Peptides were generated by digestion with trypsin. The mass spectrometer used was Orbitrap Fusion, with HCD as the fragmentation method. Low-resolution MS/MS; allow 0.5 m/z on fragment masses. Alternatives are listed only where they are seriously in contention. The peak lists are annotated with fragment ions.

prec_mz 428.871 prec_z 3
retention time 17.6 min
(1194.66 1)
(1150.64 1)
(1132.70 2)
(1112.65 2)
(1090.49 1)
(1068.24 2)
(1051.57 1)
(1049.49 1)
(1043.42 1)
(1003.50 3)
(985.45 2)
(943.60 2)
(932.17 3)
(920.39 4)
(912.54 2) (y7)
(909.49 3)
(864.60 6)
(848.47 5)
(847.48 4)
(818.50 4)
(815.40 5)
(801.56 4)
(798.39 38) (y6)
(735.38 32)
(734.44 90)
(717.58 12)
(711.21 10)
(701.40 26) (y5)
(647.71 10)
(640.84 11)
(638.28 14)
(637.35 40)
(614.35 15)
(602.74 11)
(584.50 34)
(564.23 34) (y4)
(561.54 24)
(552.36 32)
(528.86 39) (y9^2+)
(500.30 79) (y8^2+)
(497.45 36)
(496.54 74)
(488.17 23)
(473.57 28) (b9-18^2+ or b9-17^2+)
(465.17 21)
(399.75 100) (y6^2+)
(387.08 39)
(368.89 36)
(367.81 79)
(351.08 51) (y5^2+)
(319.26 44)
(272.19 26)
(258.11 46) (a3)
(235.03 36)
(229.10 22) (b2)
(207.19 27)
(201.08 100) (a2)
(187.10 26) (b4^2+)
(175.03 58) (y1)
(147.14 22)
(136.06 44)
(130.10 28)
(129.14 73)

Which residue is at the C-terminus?
Arginine (R)

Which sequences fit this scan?
- VEGSNPHLEM[+15.9949]R | 99%